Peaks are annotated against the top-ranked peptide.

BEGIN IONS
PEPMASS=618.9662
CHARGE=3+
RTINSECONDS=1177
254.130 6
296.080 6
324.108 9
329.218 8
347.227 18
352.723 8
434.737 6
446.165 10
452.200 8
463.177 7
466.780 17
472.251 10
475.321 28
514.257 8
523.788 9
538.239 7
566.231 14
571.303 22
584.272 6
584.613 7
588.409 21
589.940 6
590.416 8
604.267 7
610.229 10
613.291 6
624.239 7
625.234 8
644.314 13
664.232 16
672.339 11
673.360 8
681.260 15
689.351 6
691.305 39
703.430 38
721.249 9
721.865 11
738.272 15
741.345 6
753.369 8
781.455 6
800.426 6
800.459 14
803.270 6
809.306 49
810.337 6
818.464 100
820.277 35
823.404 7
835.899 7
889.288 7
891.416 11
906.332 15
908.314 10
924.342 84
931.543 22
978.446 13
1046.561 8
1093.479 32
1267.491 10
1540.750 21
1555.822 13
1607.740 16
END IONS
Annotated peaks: y3-18 329.218, y3 347.227, y4 475.321, y14^3+ 514.257, y9^2+ 523.788, a5 538.239, b5 566.231, y5 588.409, p-17^3+ 613.291, b12-18^2+ 625.234, b6-17 664.232, b6 681.260, y6 703.430, b7-17 721.249, b7 738.272, y7-18 800.459, b8 809.306, y7 818.464, b9-18 906.332, b9 924.342, y8 931.543, y9 1046.561, b12 1267.491, y14 1540.750, b15 1607.740
Sequences that fit:
1) NAEHNDGADIDDLKVTK - firm, 99%
PTMs: none
Formula: C76H123N23O31
Calculated monoisotopic mass: 1853.8755 Da
Matched intensity: 57%
Bonds covered: 12 of 16
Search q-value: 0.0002
Neutral mass: 1853.877 Da

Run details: The study covers Saccharomyces cerevisiae and Escherichia coli str. K-12 substr. W3110. The study develops a workflow to enrich newly synthesised proteins labelled by BONCAT (azidohomoalanine) using click chemistry and streptavidin affinity capture for metaproteomics. It was tested on a mixture of AHA-labelled E. coli shifted from glucose to lactose and unlabelled yeast. It was then applied to a laboratory biogas reactor community shifted from glucose to ethanol. Recorded for this sample: extract: newly synthesised protein eluate (amino acid-blocked streptavidin beads). The digest was prepared with trypsin. For these measurements the instrument was Bruker Daltonics timsTOF series.